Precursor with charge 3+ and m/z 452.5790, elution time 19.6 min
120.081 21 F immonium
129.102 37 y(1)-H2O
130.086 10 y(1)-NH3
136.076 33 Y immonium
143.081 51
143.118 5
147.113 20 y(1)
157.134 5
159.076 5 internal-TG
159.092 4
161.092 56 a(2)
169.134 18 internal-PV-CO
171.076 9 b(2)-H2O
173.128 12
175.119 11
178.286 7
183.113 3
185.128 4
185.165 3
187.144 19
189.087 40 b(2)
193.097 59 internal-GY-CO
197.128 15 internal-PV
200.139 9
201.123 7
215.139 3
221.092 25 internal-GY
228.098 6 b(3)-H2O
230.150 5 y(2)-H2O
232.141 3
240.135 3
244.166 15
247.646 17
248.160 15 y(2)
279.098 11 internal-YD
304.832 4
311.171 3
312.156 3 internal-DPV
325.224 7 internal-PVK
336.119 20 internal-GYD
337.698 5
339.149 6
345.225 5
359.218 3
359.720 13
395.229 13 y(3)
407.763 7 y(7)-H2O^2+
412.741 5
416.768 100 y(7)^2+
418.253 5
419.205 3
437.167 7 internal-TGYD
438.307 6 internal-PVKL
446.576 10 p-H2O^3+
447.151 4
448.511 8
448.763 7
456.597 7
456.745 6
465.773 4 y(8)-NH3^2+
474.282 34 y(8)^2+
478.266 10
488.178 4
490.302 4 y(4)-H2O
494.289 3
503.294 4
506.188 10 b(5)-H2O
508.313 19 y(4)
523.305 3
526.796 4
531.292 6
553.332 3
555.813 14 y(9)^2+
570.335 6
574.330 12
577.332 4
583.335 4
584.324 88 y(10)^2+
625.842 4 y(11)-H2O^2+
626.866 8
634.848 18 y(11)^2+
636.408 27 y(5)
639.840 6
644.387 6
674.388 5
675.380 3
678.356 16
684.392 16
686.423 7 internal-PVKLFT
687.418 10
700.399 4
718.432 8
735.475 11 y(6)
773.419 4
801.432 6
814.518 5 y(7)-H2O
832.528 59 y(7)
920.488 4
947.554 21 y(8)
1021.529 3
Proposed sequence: STGYDPVKLFTK, 0.99
Monoisotopic mass: 1354.7133 Da
Bonds covered: 11 of 11
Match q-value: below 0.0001
Protein match: SUMO-activating enzyme subunit 2 (Uba2, Q9Z1F9)
Protein positions: 246-257
Precursor neutral mass: 1354.715 Da
Residues the ladder does not order: none

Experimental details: The sample was sourced from Mus musculus. The study asks how the NMD endonuclease SMG6 acts in male germ cells and whether it links to the chromatoid body and the piRNA pathway. Testis lysates from adult mice were immunoprecipitated with anti-SMG6, anti-SMG7 or rabbit IgG control, and the bound proteins were identified by mass spectrometry. Experimental condition: material: chromatoid body from testis; genotype: Smg6 germ-cell conditional knockout (Ngn3-Cre); extract: DDX4 immunoprecipitation (chromatoid body isolation). Enzyme used for proteolysis: trypsin. The peptide ions were fragmented by HCD; the mass spectrometer was LTQ Orbitrap Elite.